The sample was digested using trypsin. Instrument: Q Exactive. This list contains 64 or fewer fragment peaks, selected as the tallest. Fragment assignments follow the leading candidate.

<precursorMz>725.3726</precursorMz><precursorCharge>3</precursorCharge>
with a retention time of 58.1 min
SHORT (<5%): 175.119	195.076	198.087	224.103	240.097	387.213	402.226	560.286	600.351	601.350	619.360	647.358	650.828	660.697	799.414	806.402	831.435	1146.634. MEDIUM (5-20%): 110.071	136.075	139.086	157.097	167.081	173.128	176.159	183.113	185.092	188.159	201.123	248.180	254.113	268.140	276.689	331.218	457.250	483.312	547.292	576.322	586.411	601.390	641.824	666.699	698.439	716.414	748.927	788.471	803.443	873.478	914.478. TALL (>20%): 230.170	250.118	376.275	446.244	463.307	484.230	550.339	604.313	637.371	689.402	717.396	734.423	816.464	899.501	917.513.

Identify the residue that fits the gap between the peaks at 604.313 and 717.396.
It works out to 113.083, which fits leucine or isoleucine (L/I) (residue mass 113.084).

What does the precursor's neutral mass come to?
In daltons, 2173.096, from (m/z − 1.00728) × 3.

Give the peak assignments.
376.275 y1 +K[+229.1629], 463.307 y2 +S, 550.339 y3 +S, 637.371 y4 +S, 734.423 y5 +P, 331.218 b1 +[+229.1629]-T, 446.244 b2 +D, 547.292 b3 +T, 604.313 b4 +G, 717.396 b5 +I, 816.464 b6 +V, 917.513 b7 +T, 619.360 y4-H2O, 716.414 y5-H2O, 803.443 y6-H3PO4, 402.226 y6-H3PO4^2, 899.501 b7-H2O, 576.322 a4, 689.402 a5, 788.471 a6, 157.097 int PS-CO, 167.081 int PS-H2O, 173.128 int VT-CO, 183.113 int VT-H2O, 185.092 int PS, 201.123 int VT, 230.170 tag ion

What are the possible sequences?
* [+229.1629]-TDTGIVTVEQS[+79.9663]PSSSK[+229.1629] - 0.99

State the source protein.
Biorientation of chromosomes in cell division protein 1-like 1 (BOD1L1, Q8NFC6), residues 2895 to 2910.

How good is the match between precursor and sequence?
+1.8 ppm, based on a calculated m/z of 725.3713.

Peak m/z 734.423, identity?
mz=734.423; ion=y5; description=the last 5 residues (PSSSK), charge 1+